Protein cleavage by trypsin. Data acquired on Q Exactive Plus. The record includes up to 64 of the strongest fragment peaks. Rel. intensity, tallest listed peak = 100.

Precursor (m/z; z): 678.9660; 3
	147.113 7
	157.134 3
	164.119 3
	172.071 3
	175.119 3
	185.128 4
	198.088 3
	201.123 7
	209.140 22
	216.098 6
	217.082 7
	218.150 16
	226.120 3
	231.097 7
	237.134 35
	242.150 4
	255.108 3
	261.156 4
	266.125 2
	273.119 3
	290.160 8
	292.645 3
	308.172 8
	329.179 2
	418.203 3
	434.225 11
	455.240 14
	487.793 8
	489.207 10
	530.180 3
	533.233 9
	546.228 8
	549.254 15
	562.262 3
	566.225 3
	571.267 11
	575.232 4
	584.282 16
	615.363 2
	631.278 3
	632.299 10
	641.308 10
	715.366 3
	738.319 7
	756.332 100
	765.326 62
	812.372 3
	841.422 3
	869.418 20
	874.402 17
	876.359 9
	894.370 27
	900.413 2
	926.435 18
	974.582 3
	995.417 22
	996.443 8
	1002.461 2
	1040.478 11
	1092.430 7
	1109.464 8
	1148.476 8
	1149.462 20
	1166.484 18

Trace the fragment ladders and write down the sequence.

The neutral mass is 2033.876 Da for the 3+ precursor at m/z 678.9660.

Take water plus a proton (19.018) as the start and read the y series from the C-terminus:
y1 147.113: +128.095 = K
y2 218.150: +71.037 = A
y4 434.225: +216.075 = maybe D + T, or E + S; order not shown
y5 549.254: +115.029 = D
y7 765.326: +216.072 = maybe D + T, or E + S; order not shown
y8 894.370: +129.044 = E
y9 995.417: +101.047 = T
y10 1109.464: +114.047 = N
y11 1166.484: +57.020 = G
Between the last y ion and the whole peptide (MH+): 868.40 = an open gap

b series, read from the N-terminus, beginning at a proton (1.007):
b2 237.134: +236.127 = maybe H + V; order not shown
b3 308.172: +71.038 = A
b4 455.240: +147.068 = F
b5 584.282: +129.042 = E
b6 641.308: +57.026 = G
b7 756.332: +115.024 = D
b8 869.418: +113.086 = L/I
b9 926.435: +57.017 = G
b10 1040.478: +114.043 = N

So far the sequence reads <236.127>AFEGDLGNTE<216.072>D<216.075>AK, with masses in place of the unread parts. Mass does not tell L from I, so L stands for either.

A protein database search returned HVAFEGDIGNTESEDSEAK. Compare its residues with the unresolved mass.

HV accounts for the 236.127 gap (calc. 236.127).
SE accounts for the 216.072 gap (calc. 216.075).
SE accounts for the 216.075 gap (calc. 216.075).
Total: 2033.881 Da calculated, 2033.876 Da from the precursor.

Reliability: confident
Peaks accounted for:
m/z 147.113: y_1
m/z 172.071: int(GN)
m/z 198.088: int(NT-H2O)
m/z 201.123: y_2-NH3
m/z 209.140: a_2
m/z 216.098: int(NT)
m/z 217.082: int(ES)
m/z 218.150: y_2
m/z 231.097: int(TE)
m/z 237.134: b_2
m/z 255.108: int(GNT-H2O)
m/z 266.125: y_5-H2O++
m/z 273.119: int(GNT)
m/z 290.160: b_3-H2O
m/z 292.645: b_5++
m/z 308.172: b_3
m/z 329.179: y_3-H2O
m/z 434.225: y_4
m/z 455.240: b_4
m/z 489.207: y_9-H2O++
m/z 546.228: y_10-H2O++
m/z 549.254: y_5
m/z 562.262: b_11-H2O++
m/z 571.267: b_11++
m/z 575.232: y_11-NH3++
m/z 584.282: b_5
m/z 631.278: y_12-H2O++
m/z 641.308: b_6
m/z 738.319: b_7-H2O
m/z 756.332: b_7
m/z 765.326: y_7
m/z 841.422: a_8
m/z 869.418: b_8
m/z 876.359: y_8-H2O
m/z 894.370: y_8
m/z 926.435: b_9
m/z 995.417: y_9
m/z 1040.478: b_10
m/z 1092.430: y_10-NH3
m/z 1109.464: y_10
m/z 1148.476: y_11-H2O
m/z 1149.462: y_11-NH3
m/z 1166.484: y_11